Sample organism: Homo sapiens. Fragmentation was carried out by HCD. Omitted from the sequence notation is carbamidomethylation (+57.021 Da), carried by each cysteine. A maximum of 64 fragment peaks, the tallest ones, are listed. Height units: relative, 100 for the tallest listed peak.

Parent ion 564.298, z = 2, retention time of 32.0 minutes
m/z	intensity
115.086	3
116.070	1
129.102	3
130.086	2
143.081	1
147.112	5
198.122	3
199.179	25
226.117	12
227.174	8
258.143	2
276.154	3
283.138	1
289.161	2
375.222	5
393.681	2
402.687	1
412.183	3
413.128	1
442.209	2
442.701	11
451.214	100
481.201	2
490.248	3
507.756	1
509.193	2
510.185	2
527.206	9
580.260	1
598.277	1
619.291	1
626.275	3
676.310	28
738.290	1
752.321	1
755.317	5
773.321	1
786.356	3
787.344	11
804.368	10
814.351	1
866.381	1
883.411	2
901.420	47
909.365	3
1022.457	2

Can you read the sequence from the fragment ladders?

The precursor, m/z 564.298 with charge state 2+, has neutral mass 1126.581 Da.

y fragments, read from the C-terminus, starting with one water and one proton (19.018):
y1 147.112: +128.094 = K
y2 276.154: +129.042 = E
y3 375.222: +99.068 = V
y4 490.248: +115.026 = D
y5 619.291: +129.043 = E
y6 676.310: +57.019 = G
y7 804.368: +128.058 = Q
y8 901.420: +97.052 = P
From the last y ion to the intact peptide (MH+): 226.17 = a gap consistent with L/I + L/I

These singly charged ions give only part of the sequence: [226.17]PQGEDVEK.

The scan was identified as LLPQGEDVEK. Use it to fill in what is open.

- LL: calculated 226.168, observed 226.17
The peptide's calculated mass is 1126.587 Da.

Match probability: 99%
Assignments: 129.10 y1-H2O, 130.09 y1-NH3, 147.11 y1, 198.12 int(PQ-CO), 199.18 a2, 226.12 int(PQ), 227.17 b2, 258.14 y2-H2O, 276.15 y2, 283.14 int(PQG), 375.22 y3, 393.68 y7-H2O(2+), 402.69 y7(2+), 412.18 int(PQGE), 442.21 y8-H2O(2+), 442.70 y8-NH3(2+), 451.21 y8(2+), 490.25 y4, 507.76 y9(2+), 527.21 int(PQGED), 619.29 y5, 626.28 int(PQGEDV), 676.31 y6, 786.36 y7-H2O, 787.34 y7-NH3, 804.37 y7, 883.41 y8-H2O, 901.42 y8